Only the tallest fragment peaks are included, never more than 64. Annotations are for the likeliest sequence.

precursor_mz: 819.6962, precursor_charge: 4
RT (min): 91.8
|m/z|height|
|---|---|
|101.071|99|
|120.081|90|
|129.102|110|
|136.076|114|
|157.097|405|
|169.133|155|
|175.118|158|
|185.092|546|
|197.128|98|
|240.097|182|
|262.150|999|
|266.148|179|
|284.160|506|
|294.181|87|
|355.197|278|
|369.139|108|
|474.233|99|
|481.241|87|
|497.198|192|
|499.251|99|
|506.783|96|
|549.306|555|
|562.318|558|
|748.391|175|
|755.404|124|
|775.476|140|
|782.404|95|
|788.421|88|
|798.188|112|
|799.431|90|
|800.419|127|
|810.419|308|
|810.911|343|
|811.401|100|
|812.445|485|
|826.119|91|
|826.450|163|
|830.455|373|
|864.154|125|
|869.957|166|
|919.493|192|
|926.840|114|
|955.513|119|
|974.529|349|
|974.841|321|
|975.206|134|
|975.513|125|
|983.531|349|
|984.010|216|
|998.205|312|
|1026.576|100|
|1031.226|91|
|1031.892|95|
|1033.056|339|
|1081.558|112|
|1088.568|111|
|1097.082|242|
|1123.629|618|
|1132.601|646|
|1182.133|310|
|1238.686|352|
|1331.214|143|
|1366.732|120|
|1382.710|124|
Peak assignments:
immonium Q 101.071
a2+ 157.097
internal-PV-CO 169.133
y1+ 175.118
b2+ 185.092
internal-PV 197.128
y2+ 262.150
b3-H2O+ 266.148
b3+ 284.160
b4+ 355.197
y4+ 474.233
b6-H2O+ 481.241
b6+ 499.251
y9++ 549.306
y13++ 748.391
y20+++ 755.404
b9-H2O+ 782.404
y21+++ 788.421
b9+ 800.419
y7-H2O+ 810.419
y7-NH3+ 811.401
y14++ 812.445
y22+++ 826.119
y22+++ isotope 826.450
y15++ 869.957
y16++ 919.493
y26+++ 955.513
y27+++ 974.529
y17++ 983.531
y28+++ 998.205
y29+++ 1031.226
y18++ 1033.056
b22-NH3++ 1081.558
y19-NH3++ 1088.568
y19++ 1097.082
y20++ 1132.601
y21++ 1182.133
y22++ 1238.686
Best match: SPVAGSSTILVAQVQVDKPVSDLRKPEPDSR
Confidence in the match: 98%
Close rivals: none
Mods: none | Chemical formula: C141H239N41O48 | Calculated mass: 3274.7521 Da | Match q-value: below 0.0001 | Protein match: Ly6g6f protein (Ly6g6f, B2RXM6) | Organism: Mus musculus | Precursor neutral mass: 3274.756 Da

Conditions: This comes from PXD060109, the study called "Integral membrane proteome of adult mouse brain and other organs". The sample analysed here came from Mus musculus. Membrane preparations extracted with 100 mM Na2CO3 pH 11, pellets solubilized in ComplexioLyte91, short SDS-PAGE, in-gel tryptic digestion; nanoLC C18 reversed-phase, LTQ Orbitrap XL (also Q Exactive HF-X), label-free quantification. Experimental condition: genotype: wild type; material: spleen; extract: integral membrane fraction (carbonate-extracted); time: adult. enzyme=trypsin.